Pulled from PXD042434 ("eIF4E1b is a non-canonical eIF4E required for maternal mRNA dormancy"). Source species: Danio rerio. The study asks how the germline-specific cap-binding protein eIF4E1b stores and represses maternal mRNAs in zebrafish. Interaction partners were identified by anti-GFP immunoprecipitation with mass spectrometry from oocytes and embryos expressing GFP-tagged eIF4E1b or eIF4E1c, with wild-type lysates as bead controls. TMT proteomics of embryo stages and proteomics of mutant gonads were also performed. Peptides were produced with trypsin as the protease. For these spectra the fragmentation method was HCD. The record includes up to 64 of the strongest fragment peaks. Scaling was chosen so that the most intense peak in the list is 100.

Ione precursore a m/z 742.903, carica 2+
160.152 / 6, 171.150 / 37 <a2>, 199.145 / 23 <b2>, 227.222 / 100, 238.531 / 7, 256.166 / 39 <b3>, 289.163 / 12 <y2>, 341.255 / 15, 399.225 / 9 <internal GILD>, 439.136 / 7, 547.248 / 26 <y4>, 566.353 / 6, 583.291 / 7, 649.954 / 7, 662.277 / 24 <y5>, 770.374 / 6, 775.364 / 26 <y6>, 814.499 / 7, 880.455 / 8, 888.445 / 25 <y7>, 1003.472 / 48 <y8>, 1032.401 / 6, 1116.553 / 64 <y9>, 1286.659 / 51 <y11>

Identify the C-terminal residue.
R, that is, arginine.

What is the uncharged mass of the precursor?
Applying (m/z − 1.00728) × 2 yields 1483.791 Da.

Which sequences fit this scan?
VVGILDILDEENR (prob. 99%)